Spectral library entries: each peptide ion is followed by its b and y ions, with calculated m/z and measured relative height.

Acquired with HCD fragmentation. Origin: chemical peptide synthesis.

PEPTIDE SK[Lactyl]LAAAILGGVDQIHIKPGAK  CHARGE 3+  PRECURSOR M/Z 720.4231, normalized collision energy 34
[147.11, 8.7%] <y1+> | [201.12, 5.2%] <b3++> | [218.15, 2.8%] <y2+> | [275.17, 3.7%] <y3+> | [288.16, 100.0%] <b2+> | [372.22, 64.6%] <y4+> | [375.73, 1.8%] <y7++> | [401.24, 49.7%] <b3+>
[472.28, 11.2%] <b4+> | [496.31, 1.9%] <y9++> | [500.32, 29.3%] <y5+> | [527.32, 1.6%] <b11++> | [543.31, 6.9%] <b5+> | [553.82, 4.3%] <y10++> | [603.35, 1.9%] <y11++> | [613.40, 10.6%] <y6+>
[614.35, 8.8%] <b6+> | [631.86, 7.8%] <y12++> | [660.38, 31.7%] <y13++> | [716.92, 33.9%] <y14++> | [727.43, 3.5%] <b7+> | [750.46, 26.6%] <y7+> | [773.46, 16.4%] <y15++> | [808.98, 15.7%] <y16++>
[844.50, 13.5%] <y17++> | [863.55, 6.9%] <y8+> | [880.01, 19.9%] <y18++> | [936.56, 11.4%] <y19++> | [991.60, 8.1%] <y9+> | [1106.63, 18.8%] <y10+> | [1205.70, 3.9%] <y11+> | [1262.72, 11.7%] <y12+>
[1319.74, 47.9%] <y13+> | [1432.83, 25.7%] <y14+> | [1545.91, 3.4%] <y15+>

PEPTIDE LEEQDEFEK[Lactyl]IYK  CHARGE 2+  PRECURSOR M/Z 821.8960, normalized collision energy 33
[147.11, 37.5%] <y1+> | [243.13, 100.0%] <b2+> | [310.18, 73.4%] <y2+> | [372.18, 15.4%] <b3+> | [423.26, 31.1%] <y3+> | [500.24, 6.9%] <b4+> | [623.38, 48.5%] <y4+> | [752.42, 41.5%] <y5+>
[899.49, 69.6%] <y6+> | [1028.53, 43.8%] <y7+> | [1143.56, 78.2%] <y8+> | [1271.62, 20.4%] <y9+> | [1400.66, 33.0%] <y10+>

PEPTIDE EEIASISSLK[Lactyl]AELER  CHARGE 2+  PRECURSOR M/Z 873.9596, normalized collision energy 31
[175.12, 36.2%] <y1+> | [259.09, 41.4%] <b2+> | [304.16, 13.5%] <y2+> | [372.18, 29.1%] <b3+> | [417.25, 7.8%] <y3+> | [443.21, 1.8%] <b4+> | [617.33, 44.8%] <y5+> | [643.33, 3.7%] <b6+>
[730.36, 2.6%] <b7+> | [817.44, 24.3%] <y6+> | [1104.59, 100.0%] <y9+> | [1217.67, 49.0%] <y10+> | [1304.71, 28.7%] <y11+> | [1375.74, 11.8%] <y12+> | [1488.83, 3.3%] <y13+>

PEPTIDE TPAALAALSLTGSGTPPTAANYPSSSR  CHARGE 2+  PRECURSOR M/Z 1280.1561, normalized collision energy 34
[175.12, 11.7%] <y1+> | [199.11, 7.4%] <b2+> | [262.15, 3.7%] <y2+> | [270.14, 15.4%] <b3+> | [341.18, 31.2%] <b4+> | [349.18, 4.1%] <y3+> | [436.22, 2.1%] <y4+> | [454.27, 17.0%] <b5+>
[525.30, 26.2%] <b6+> | [533.27, 40.0%] <y5+> | [596.34, 31.1%] <b7+> | [696.33, 12.7%] <y6+> | [709.42, 9.5%] <b8+> | [796.46, 2.4%] <b9+> | [810.37, 9.1%] <y7+> | [881.41, 12.6%] <y8+>
[909.54, 2.0%] <b10+> | [952.45, 8.6%] <y9+> | [1053.50, 2.1%] <y10+> | [1150.55, 8.5%] <y11+> | [1247.60, 100.0%] <y12+> | [1348.65, 7.8%] <y13+> | [1405.67, 16.6%] <y14+> | [1492.70, 12.2%] <y15+>
[1549.72, 27.9%] <y16+> | [1650.77, 26.3%] <y17+> | [1763.86, 8.4%] <y18+> | [1850.89, 18.6%] <y19+> | [1963.97, 6.0%] <y20+>

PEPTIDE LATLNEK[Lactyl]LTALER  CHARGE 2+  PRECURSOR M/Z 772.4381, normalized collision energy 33
[175.12, 30.4%] <y1+> | [185.13, 26.2%] <b2+> | [286.18, 30.1%] <b3+> | [304.16, 10.4%] <y2+> | [399.26, 1.7%] <b4+> | [417.25, 13.5%] <y3+> | [478.28, 2.1%] <b8++> | [488.28, 21.2%] <y4+>
[564.32, 4.1%] <b10++> | [589.33, 43.3%] <y5+> | [642.35, 1.8%] <b6+> | [702.41, 52.8%] <y6+> | [842.46, 1.8%] <b7+> | [902.53, 57.4%] <y7+> | [1031.57, 46.6%] <y8+> | [1145.62, 100.0%] <y9+>
[1258.70, 30.8%] <y10+> | [1359.75, 18.3%] <y11+> | [1430.78, 5.0%] <y12+>

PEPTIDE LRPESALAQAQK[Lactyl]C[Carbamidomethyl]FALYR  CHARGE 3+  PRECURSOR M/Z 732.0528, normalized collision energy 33
[175.12, 50.7%] <y1+> | [270.19, 10.5%] <b2+> | [338.18, 46.1%] <y2+> | [384.22, 26.0%] <b7++> | [419.74, 33.1%] <b8++> | [451.27, 31.4%] <y3+> | [483.77, 11.5%] <b9++> | [496.29, 4.4%] <b4+>
[519.29, 14.2%] <b10++> | [522.30, 46.9%] <y4+> | [583.32, 8.2%] <b5+> | [654.36, 87.3%] <b6+> | [669.37, 54.1%] <y5+> | [683.38, 14.6%] <b12++> | [767.44, 100.0%] <b7+> | [838.48, 83.8%] <b8+>
[966.54, 44.6%] <b9+> | [1037.57, 28.8%] <b10+> | [1165.63, 42.3%] <b11+> | [1365.75, 10.5%] <b12+>

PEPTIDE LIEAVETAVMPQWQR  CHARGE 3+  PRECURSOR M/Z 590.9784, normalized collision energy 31
[175.12, 29.0%] <y1+> | [227.18, 27.5%] <b2+> | [245.13, 1.8%] <y3++> | [303.18, 4.3%] <y2+> | [356.22, 8.6%] <b3+> | [357.69, 30.9%] <y5++> | [423.21, 9.8%] <y6++> | [427.26, 12.9%] <b4+>
[489.26, 16.0%] <y3+> | [508.26, 3.8%] <y8++> | [526.32, 5.9%] <b5+> | [617.32, 6.3%] <y4+> | [714.37, 100.0%] <y5+> | [756.41, 4.3%] <b7+> | [827.45, 8.9%] <b8+> | [845.41, 22.2%] <y6+>
[926.52, 2.7%] <b9+> | [944.48, 9.7%] <y7+> | [1015.51, 3.5%] <y8+> | [1116.56, 0.1%] <y9+> | [1154.61, 0.5%] <b11+> | [1245.60, 1.9%] <y10+>

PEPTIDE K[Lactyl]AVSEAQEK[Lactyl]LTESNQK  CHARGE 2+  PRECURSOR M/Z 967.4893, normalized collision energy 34
[147.11, 12.8%] <y1+> | [272.16, 83.2%] <b2+> | [275.17, 6.8%] <y2+> | [371.23, 100.0%] <b3+> | [389.21, 11.6%] <y3+> | [458.22, 13.9%] <b8++> | [458.26, 8.6%] <b4+> | [476.25, 43.7%] <y4+>
[605.29, 28.4%] <y5+> | [706.34, 52.9%] <y6+> | [819.42, 45.5%] <y7+> | [915.44, 10.9%] <b8+> | [1019.54, 29.4%] <y8+> | [1148.58, 19.8%] <y9+> | [1276.64, 18.5%] <y10+> | [1347.68, 33.2%] <y11+>
[1476.72, 9.5%] <y12+> | [1563.75, 34.7%] <y13+> | [1662.82, 17.9%] <y14+>

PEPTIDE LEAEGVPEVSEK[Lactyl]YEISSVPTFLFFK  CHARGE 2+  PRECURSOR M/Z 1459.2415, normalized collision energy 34
[147.11, 8.1%] <y1+> | [243.13, 23.5%] <b2+> | [294.18, 13.3%] <y2+> | [314.17, 14.4%] <b3+> | [441.25, 27.2%] <y3+> | [443.21, 6.2%] <b4+> | [500.24, 7.9%] <b5+> | [554.33, 12.9%] <y4+>
[599.30, 6.5%] <b6+> | [701.40, 13.1%] <y5+> | [899.50, 100.0%] <y7+> | [998.57, 9.4%] <y8+> | [1085.60, 8.4%] <y9+> | [1172.64, 23.2%] <y10+> | [1285.72, 13.0%] <y11+> | [1402.70, 7.5%] <y24++>
[1414.76, 8.7%] <y12+> | [1577.82, 6.3%] <y13+> | [1777.94, 4.6%] <y14+>

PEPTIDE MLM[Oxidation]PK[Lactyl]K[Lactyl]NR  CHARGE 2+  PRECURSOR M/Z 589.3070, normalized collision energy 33
[175.12, 7.1%] <y1+> | [245.13, 15.7%] <b2+> | [289.16, 3.2%] <y2+> | [345.20, 0.8%] <y4++> | [392.17, 5.8%] <b3+> | [393.73, 14.9%] <y5++> | [467.24, 7.0%] <y6++> | [489.28, 8.0%] <y3+>
[689.39, 9.0%] <y4+> | [786.45, 100.0%] <y5+> | [933.48, 16.2%] <y6+> | [1046.57, 1.9%] <y7+>

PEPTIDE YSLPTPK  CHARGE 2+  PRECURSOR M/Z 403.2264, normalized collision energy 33
[147.11, 24.0%] <y1+> | [221.64, 3.4%] <y4++> | [244.17, 100.0%] <y2+> | [251.10, 13.3%] <b2+> | [345.21, 8.3%] <y3+> | [442.27, 25.4%] <y4+> | [555.35, 13.9%] <y5+> | [642.38, 27.1%] <y6+>